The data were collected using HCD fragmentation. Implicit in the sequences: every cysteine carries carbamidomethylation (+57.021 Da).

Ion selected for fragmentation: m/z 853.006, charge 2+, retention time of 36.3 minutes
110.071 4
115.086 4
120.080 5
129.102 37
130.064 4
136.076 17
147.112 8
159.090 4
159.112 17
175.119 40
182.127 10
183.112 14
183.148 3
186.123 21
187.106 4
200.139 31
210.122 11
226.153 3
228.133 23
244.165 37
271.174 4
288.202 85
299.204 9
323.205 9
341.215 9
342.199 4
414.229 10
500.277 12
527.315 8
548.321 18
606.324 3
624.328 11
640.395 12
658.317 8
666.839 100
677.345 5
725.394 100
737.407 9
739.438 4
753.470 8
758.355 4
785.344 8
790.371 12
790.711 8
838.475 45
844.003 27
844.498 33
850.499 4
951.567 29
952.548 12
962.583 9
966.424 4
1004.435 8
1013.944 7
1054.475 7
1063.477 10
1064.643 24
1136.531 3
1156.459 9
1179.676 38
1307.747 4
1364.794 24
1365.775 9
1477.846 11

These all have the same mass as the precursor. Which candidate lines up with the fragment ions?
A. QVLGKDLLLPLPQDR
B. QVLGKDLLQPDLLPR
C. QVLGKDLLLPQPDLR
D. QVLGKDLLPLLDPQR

Which one? C, QVLGKDLLLPQPDLR. b and y ions matched: 12 for A, 11 for B, 14 for C and 11 for D.

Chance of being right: 0.99
Labelled peaks:
175.119 → y1+
186.123 → int GK
200.139 → a2+
210.122 → b2-H2O+
228.133 → b2+
271.174 → y2-NH3+
288.202 → y2+
299.204 → int LGK
323.205 → b3-H2O+
341.215 → b3+
342.199 → int DLL
500.277 → y4+
624.328 → b6-NH3+
725.394 → y6+
737.407 → b7-NH3+
739.438 → y13++
838.475 → y7+
844.003 → p-H2O++
844.498 → p-NH3++
850.499 → b8-NH3+
951.567 → y8+
1064.643 → y9+
1179.676 → y10+
1307.747 → y11+
1364.794 → y12+
1477.846 → y13+